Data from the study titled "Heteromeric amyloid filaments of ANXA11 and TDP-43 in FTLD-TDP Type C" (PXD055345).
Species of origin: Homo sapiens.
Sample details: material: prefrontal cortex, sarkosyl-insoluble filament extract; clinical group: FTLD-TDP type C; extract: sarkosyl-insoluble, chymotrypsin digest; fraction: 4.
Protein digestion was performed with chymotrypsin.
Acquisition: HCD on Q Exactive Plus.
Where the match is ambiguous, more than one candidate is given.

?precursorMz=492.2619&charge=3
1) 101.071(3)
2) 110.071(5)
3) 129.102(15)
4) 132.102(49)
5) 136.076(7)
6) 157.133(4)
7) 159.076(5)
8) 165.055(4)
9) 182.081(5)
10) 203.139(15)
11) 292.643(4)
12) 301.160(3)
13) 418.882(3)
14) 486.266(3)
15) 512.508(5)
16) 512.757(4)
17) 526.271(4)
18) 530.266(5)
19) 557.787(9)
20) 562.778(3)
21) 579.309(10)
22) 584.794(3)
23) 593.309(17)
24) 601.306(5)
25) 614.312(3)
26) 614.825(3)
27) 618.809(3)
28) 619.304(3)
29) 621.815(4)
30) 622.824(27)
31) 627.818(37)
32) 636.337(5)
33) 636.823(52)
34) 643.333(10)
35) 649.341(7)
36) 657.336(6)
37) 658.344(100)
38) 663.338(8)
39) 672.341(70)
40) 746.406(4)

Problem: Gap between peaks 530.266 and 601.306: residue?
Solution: A difference of 71.040 is observed; it matches alanine (A), residue mass 71.037.

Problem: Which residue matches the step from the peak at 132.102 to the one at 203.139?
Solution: The peaks are 71.037 apart, matching alanine (A) with residue mass 71.037.

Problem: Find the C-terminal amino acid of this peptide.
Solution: L/I = leucine or isoleucine.

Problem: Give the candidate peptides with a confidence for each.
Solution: SGRTQAQTRQASAL
Assignment confidence: 0.99

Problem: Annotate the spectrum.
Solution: 132.102 = y1 +L; 203.139 = y2 +A; 746.406 = y7; 301.160 = b3 +SGR; 530.266 = b5 +TQ; 601.306 = b6 +A; 557.787 = b10²⁺; 593.309 = b11²⁺ +A; 636.823 = b12²⁺ +S; 672.341 = b13²⁺ +A; 292.643 = b6-NH3²⁺; 584.794 = b11-NH3²⁺; 627.818 = b12-H2O²⁺; 663.338 = b13-H2O²⁺; 159.076 = int(AS); 101.071 = imm. Q